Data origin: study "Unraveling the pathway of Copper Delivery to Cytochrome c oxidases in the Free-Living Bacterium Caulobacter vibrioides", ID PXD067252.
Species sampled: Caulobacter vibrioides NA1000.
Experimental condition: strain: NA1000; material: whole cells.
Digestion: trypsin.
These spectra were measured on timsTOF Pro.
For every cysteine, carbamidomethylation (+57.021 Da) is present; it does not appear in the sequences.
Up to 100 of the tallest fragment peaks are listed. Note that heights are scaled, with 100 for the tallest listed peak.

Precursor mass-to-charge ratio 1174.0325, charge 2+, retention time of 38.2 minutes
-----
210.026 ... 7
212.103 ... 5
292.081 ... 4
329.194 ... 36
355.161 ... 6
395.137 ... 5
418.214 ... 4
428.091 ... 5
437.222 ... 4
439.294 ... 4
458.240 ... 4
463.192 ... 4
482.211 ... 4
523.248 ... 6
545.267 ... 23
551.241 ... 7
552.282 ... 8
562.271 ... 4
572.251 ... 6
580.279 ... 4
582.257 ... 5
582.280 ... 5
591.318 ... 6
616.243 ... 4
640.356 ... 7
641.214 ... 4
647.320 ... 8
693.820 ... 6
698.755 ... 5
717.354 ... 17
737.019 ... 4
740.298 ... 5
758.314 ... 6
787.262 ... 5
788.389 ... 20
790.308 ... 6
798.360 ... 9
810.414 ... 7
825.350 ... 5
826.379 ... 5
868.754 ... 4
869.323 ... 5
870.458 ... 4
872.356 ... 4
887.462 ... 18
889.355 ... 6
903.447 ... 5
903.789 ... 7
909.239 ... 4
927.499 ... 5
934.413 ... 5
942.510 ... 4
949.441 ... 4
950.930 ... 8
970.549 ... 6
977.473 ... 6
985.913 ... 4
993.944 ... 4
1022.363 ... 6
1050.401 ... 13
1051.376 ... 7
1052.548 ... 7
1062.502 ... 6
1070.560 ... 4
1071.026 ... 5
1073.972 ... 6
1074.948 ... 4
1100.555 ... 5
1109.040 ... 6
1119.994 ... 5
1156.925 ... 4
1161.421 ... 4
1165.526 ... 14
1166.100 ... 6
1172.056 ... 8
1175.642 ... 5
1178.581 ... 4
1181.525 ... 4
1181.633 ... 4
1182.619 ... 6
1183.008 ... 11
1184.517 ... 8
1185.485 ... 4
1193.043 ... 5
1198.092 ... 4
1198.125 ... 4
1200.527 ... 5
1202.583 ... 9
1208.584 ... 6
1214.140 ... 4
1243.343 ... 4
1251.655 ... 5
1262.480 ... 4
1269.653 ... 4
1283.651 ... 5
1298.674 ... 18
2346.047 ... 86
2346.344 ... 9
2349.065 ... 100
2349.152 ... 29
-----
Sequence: TVYSFCMCPGGTVVAATSEPGR
Match confidence: 0.90
Modifications: only the fixed ones
Elemental formula: C99H155N27O33S3
Calculated mass: 2346.0443 Da
Mass error: +2.6 ppm
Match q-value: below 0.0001
Species: Caulobacter vibrioides
Residues the ladder does not order: T1-V2, Y3-C6, P9-V13, A16-T17, P20-R22
Fragment annotation: 212.103 (internal-PGG) | 329.194 (y3) | 395.137 (internal-SFC) | 458.240 (y4) | 545.267 (y5) | 580.279 (b5-H2O) | 717.354 (y7) | 740.298 (b6-H2O) | 758.314 (b6) | 788.389 (y8) | 887.462 (y9) | 889.355 (b7) | 1070.560 (y11-NH3) | 1073.972 (y20^2+) | 1165.526 (precursor-NH3^2+) | 1298.674 (y14)